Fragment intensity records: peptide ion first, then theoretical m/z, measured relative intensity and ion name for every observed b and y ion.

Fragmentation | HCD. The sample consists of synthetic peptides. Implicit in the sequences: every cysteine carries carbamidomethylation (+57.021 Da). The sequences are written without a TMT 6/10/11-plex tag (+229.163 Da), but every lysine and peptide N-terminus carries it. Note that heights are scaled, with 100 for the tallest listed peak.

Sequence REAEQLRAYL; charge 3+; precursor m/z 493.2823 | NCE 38
132.102 (69) <y1>
193.639 (56) <b1++>
258.161 (41) <b2++>
293.679 (16) <b3++>
295.165 (31) <y2>
358.200 (72) <b4++>
386.271 (25) <b1>
422.230 (100) <b5++>
478.772 (75) <b6++>
522.303 (50) <y4>
556.822 (12) <b7++>
635.388 (59) <y5>
673.873 (6) <b9++>
715.394 (12) <b4>
763.446 (44) <y6>
843.452 (9) <b5>
892.489 (22) <y7>
956.536 (9) <b6>
963.526 (22) <y8>
1092.568 (9) <y9>

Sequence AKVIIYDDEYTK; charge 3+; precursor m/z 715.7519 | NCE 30
301.207 (7) <b1>
376.276 (19) <y1>
379.270 (24) <b3++>
435.812 (82) <b4++>
477.323 (42) <y2>
492.355 (86) <b5++>
573.886 (45) <b6++>
631.400 (100) <b7++>
640.387 (45) <y3>
688.913 (84) <b8++>
753.434 (74) <b9++>
769.429 (30) <y4>
834.966 (20) <b10++>
884.456 (31) <y5>
999.483 (21) <y6>
1162.547 (24) <y7>
1275.631 (17) <y8>

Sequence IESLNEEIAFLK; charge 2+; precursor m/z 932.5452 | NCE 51
343.254 (75) <b1>
376.276 (37) <y1>
472.297 (100) <b2>
489.360 (12) <y2>
559.329 (66) <b3>
636.428 (5) <y3>
672.413 (21) <b4>
707.465 (2) <y4>
786.456 (27) <b5>
915.498 (17) <b6>
1044.541 (9) <b7>

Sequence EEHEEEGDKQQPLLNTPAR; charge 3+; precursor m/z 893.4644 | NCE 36
175.119 (34) <y1>
246.156 (2) <y2>
313.161 (2) <b3++>
343.209 (25) <y3>
359.213 (32) <b1>
377.682 (3) <b4++>
441.264 (2) <y8++>
442.203 (3) <b5++>
444.257 (14) <y4>
488.255 (43) <b2>
506.725 (2) <b6++>
558.299 (16) <y5>
592.749 (2) <b8++>
625.314 (26) <b3>
671.383 (17) <y6>
747.951 (100) <y11++>
754.357 (26) <b4>
771.378 (22) <b9++>
784.468 (6) <y7>
805.465 (5) <y12++>
833.976 (24) <y13++>
835.407 (33) <b10++>
881.520 (82) <y8>
883.399 (20) <b5>
898.497 (11) <y14++>
899.436 (60) <b11++>
947.963 (7) <b12++>
963.018 (17) <y15++>
1004.505 (20) <b13++>
1009.579 (24) <y9>
1012.442 (21) <b6>
1027.539 (14) <y16++>
1061.047 (13) <b14++>
1069.464 (5) <b7>
1096.069 (24) <y17++>
1118.068 (14) <b15++>
1137.637 (15) <y10>
1160.590 (19) <y18++>
1168.592 (4) <b16++>
1184.490 (71) <b8>
1217.119 (4) <b17++>
1252.637 (33) <b18++>
1494.895 (7) <y11>
1666.944 (2) <y13>